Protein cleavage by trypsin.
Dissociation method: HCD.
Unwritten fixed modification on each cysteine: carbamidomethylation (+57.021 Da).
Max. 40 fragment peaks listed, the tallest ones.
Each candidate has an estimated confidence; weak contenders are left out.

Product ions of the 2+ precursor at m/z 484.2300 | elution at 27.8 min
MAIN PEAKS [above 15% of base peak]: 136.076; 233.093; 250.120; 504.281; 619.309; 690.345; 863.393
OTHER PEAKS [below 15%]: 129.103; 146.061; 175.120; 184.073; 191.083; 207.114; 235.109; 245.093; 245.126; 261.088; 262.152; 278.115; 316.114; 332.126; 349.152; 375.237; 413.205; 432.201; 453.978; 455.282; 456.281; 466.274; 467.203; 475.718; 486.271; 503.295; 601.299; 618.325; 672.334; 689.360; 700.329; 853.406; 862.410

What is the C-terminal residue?
Arginine, i.e. R.

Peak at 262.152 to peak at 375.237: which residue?
The gap comes to 113.085. The residue that fits is leucine or isoleucine (L/I), residue mass 113.084.

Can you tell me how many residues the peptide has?
8 amino acid residues.

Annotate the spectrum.
175.120 (y1 +R); 262.152 (y2 +S); 375.237 (y3 +I); 504.281 (y4 +Q(deam)); 619.309 (y5 +D); 690.345 (y6 +A); 853.406 (y7 +Y); 278.115 (b2 +NY); 349.152 (b3 +A); 245.126 (y2-NH3); 486.271 (y4-H2O); 601.299 (y5-H2O); 672.334 (y6-H2O); 261.088 (b2-NH3); 332.126 (b3-NH3); 250.120 (a2); 475.718 (prec-NH3²⁺); 207.114 (YA-CO internal); 235.109 (YA internal); 316.114 (ADQ(deam) internal); 136.076 (Y immonium)

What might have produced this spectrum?
NYADQ(deam)ISR
Confidence: confident

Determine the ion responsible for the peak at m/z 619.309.
Ion: y5. m/z: 619.309. Corresponds to the last 5 residues (DQISR), charge 1+.

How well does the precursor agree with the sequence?
The calculated m/z comes out at 484.2276, for an error of +4.9 ppm.

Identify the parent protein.
C-Jun-amino-terminal kinase-interacting protein 3 (MAPK8IP3, Q9UPT6), residues 142 to 149 (not unique: other genes encoding it, 1).